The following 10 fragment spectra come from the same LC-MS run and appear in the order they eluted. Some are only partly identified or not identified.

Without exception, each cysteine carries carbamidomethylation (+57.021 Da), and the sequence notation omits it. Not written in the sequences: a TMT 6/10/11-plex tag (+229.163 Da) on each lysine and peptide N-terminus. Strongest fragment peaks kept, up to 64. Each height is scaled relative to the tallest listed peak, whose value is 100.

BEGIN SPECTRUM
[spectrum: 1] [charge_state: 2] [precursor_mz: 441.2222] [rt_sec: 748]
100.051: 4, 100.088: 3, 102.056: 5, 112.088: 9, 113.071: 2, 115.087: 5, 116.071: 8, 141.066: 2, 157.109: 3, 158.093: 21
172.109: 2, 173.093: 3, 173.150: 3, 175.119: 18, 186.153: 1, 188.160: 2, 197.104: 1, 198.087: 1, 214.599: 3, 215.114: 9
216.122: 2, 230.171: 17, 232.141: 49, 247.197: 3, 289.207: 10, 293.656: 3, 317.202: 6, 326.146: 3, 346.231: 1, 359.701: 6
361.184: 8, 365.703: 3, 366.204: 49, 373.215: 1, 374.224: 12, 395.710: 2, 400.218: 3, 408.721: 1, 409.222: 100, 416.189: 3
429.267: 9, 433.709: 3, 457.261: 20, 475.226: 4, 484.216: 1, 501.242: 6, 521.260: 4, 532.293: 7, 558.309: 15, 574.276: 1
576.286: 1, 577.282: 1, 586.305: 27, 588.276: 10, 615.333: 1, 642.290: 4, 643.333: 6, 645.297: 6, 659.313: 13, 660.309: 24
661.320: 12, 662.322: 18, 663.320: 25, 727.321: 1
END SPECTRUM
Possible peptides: no confident match

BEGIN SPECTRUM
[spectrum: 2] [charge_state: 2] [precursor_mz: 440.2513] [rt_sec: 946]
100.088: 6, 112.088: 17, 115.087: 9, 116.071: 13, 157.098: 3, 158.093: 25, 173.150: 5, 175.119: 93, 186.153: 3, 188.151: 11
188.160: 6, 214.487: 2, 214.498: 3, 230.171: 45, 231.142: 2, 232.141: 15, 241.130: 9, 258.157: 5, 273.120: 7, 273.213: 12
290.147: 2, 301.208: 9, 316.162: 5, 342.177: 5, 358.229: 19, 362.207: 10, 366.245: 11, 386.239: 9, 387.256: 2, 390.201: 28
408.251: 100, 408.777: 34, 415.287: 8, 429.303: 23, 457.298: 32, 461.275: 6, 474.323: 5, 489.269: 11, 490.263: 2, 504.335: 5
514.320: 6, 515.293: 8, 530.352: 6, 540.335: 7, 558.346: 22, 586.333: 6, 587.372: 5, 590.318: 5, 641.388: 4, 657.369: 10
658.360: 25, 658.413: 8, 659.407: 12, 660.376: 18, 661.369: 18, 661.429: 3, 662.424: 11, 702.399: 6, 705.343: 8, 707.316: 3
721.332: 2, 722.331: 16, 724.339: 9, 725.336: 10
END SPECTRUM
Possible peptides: no reliable match

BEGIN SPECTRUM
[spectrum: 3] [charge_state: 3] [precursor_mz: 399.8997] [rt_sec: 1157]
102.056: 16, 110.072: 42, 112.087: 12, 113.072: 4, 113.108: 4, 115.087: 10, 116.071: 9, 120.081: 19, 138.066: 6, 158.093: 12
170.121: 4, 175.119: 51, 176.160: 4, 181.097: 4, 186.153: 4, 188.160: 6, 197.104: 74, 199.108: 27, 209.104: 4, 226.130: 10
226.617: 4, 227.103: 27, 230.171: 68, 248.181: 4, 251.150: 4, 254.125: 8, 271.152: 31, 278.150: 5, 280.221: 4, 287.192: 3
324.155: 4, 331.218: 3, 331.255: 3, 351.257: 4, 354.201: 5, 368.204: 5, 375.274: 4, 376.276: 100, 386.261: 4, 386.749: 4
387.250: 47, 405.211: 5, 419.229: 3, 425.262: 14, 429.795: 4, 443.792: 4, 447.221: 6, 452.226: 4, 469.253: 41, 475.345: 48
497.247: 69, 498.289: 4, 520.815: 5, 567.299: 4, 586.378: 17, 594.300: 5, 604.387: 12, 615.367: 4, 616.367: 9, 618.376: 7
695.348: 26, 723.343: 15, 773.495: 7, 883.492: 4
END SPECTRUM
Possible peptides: unassigned

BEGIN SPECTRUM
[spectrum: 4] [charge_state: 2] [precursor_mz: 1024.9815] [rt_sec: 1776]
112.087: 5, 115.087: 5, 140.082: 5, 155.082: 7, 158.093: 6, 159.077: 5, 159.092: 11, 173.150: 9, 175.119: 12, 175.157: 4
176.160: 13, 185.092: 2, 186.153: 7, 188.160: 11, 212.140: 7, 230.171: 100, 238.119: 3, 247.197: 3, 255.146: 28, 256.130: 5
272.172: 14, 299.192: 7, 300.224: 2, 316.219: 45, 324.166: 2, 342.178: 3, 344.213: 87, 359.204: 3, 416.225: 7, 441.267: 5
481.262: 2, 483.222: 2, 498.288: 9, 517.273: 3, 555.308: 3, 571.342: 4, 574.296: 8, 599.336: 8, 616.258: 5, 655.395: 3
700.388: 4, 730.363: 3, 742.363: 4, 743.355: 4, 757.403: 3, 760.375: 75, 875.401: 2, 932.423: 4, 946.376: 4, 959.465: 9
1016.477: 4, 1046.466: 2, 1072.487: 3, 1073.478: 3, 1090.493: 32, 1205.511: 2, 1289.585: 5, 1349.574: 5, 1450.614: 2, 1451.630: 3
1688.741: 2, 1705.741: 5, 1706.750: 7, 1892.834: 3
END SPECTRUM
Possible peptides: no peptide assigned

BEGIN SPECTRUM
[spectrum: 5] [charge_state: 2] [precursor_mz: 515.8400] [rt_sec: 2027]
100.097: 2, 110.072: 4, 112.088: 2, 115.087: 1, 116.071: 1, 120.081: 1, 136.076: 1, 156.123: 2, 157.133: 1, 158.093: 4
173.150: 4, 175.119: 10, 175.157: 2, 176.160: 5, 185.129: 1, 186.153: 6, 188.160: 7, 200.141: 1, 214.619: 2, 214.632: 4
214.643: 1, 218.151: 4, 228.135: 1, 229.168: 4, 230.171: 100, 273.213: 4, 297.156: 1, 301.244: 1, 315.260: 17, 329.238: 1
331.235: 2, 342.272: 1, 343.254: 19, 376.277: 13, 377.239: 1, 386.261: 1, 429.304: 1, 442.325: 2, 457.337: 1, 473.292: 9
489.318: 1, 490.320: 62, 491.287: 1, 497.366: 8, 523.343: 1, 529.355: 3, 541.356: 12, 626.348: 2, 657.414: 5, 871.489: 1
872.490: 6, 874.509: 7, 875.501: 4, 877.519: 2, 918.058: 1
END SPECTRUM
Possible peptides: none found

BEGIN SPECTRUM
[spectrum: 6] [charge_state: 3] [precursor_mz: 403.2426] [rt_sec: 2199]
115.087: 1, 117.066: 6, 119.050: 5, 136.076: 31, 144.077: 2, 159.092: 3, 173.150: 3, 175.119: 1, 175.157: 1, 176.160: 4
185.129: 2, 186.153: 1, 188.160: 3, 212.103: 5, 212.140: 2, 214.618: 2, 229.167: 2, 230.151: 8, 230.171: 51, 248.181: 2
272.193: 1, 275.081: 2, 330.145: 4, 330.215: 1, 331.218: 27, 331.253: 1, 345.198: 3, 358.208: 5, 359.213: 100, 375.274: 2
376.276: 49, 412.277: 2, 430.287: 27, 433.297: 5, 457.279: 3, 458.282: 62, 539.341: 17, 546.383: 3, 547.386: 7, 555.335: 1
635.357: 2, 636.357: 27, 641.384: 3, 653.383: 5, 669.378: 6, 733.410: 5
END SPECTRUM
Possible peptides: not identified

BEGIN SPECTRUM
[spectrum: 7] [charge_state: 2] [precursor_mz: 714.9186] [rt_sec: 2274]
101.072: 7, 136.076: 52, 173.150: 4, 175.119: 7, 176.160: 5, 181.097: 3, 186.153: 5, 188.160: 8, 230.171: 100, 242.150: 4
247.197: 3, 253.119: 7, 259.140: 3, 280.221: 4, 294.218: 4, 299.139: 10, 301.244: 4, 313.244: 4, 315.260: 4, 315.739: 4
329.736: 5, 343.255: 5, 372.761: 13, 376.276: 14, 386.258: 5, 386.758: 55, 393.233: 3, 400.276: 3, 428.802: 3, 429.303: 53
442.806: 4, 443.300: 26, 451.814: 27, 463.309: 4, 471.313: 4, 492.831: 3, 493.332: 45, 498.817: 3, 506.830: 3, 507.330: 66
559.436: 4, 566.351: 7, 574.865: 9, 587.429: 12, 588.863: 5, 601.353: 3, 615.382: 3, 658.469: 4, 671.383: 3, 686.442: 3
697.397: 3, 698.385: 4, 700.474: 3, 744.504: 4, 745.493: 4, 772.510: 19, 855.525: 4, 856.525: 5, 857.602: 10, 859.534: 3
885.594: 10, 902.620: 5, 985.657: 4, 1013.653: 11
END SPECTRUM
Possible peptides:
1. KANLQYYA - more likely than not
Matched peaks:
mz,ion
230.17,tag ion
507.33,b5++
136.08,immonium Y
443.30,b4++
772.51,b3
587.43,b1
1013.65,b5
885.59,b4
857.60,a4
253.12,y2
101.07,immonium Q
588.86,b6++
658.47,b2
985.66,a5
559.44,a1
498.82,b5-NH3++

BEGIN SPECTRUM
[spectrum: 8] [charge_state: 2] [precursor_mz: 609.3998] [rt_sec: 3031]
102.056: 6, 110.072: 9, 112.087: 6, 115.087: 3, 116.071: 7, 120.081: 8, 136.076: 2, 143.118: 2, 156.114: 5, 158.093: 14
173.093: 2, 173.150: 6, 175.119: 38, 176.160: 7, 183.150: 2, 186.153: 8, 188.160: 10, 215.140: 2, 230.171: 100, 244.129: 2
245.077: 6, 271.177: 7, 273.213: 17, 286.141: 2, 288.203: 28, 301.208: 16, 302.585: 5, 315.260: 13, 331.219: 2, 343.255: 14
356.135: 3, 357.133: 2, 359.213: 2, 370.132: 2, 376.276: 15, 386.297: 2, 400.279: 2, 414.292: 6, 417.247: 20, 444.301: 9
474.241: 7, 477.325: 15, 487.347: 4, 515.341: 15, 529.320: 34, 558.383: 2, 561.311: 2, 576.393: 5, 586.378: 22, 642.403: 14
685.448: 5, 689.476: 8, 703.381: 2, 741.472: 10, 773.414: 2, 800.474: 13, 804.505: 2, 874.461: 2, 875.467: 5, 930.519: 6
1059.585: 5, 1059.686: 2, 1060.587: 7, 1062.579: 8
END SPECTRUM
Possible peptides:
1. AIDLVTK - highly likely
Mods: only the fixed ones
Matched peaks:
mz,ion
230.17,tag ion
529.32,b3
273.21,a1
301.21,b1
477.33,y2
376.28,y1
642.40,b4
741.47,b5
689.48,y4
414.29,b2
576.39,y3
804.51,y5
386.30,a2
558.38,y3-H2O
Likely interfering peptide: LTAAVDELR [z=2] - y1 175.12, y2 288.20, y3 417.25, b2 444.30, b3 515.34, b4 586.38, b5 685.45, y7 773.41, b6 800.47, y8 874.46

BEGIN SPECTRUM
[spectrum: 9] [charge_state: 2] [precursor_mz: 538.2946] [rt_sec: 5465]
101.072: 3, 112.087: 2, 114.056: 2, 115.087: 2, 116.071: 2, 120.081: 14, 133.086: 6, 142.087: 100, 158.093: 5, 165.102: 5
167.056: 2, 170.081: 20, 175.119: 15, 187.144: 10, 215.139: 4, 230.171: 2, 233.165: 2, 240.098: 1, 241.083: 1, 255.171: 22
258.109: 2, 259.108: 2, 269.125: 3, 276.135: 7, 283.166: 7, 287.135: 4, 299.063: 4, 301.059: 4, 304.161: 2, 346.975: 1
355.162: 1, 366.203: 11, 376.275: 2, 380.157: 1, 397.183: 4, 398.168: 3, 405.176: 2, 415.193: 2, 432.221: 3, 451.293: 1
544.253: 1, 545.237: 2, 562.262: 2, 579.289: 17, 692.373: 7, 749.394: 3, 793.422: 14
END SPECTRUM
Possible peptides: no reliable match

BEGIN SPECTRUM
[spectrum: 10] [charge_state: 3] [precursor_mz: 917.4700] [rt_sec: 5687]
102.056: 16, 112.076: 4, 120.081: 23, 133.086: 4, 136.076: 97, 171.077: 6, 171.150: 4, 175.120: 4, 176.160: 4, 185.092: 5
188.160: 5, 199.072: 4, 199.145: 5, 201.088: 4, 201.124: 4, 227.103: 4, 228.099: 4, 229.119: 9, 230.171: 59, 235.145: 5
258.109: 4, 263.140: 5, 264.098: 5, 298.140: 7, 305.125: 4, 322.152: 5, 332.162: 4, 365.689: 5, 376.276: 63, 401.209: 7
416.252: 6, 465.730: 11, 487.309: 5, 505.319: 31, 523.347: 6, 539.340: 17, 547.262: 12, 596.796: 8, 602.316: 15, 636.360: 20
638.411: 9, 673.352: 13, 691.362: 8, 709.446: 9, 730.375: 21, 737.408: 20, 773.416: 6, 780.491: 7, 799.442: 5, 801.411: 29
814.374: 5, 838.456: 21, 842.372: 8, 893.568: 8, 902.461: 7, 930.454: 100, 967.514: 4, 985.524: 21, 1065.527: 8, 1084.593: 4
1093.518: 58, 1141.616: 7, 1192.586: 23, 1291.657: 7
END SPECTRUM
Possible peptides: none found

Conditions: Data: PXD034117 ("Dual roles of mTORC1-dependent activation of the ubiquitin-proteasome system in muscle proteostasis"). Sample organism: Mus musculus. Sample conditions: material: skeletal muscle. Digestion was done with trypsin. Acquisition was done on Q Exactive HF.